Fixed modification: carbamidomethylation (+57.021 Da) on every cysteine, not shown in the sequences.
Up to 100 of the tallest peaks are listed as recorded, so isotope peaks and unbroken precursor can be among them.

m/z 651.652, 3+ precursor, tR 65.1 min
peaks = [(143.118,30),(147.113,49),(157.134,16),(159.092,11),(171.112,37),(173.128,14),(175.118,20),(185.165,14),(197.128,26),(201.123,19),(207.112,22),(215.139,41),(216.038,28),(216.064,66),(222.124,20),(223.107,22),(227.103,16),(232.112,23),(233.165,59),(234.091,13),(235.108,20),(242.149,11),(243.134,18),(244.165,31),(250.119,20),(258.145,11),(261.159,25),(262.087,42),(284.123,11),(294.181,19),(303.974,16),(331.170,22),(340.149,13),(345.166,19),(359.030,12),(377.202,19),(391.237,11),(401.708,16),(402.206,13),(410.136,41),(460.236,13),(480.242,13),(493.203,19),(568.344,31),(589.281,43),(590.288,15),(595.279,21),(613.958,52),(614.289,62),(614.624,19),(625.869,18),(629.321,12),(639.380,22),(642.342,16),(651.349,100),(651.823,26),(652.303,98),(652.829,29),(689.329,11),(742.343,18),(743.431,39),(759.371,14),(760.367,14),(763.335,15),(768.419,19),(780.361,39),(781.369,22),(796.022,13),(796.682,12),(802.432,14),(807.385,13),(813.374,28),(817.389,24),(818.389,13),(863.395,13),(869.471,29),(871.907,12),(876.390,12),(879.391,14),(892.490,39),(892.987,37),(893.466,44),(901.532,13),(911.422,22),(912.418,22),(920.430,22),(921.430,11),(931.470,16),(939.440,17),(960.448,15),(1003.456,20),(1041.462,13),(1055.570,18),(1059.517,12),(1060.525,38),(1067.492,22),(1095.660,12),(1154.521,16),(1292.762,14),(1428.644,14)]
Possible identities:
  IPEGKPENQFAFN[Deamidated]GEFK (prob. 90%)
Modifications: deamidation on N13; Molecular formula: C90H129N21O28; Monoisotopic mass: 1951.9316 Da; Protein's organism: Bos taurus; Measured neutral mass: 1951.934 Da; Order not fixed by the main ion series: G4-K5, P6-Q9, G14-E15
Ion assignments:
ion	m/z
y1	147.113
y4-NH3^2	232.112
y2	294.181
y4	480.242
y5	595.279
y16^3	613.958
y16^3 M+1	614.289
y16^3 M+2	614.624
y6	742.343
y14^2	807.385
y7	813.374
y15-NH3^2	863.395
y15^2	871.907
y16-H2O^2	911.422
y16^2	920.430
y8	960.448
y12	1428.644

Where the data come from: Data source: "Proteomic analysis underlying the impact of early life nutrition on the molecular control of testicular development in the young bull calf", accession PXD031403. The sample originates from Bos taurus. Sample conditions: material: testes parenchyma. Peptides were produced with trypsin as the protease. Fragmentation: HCD; instrument: Q Exactive.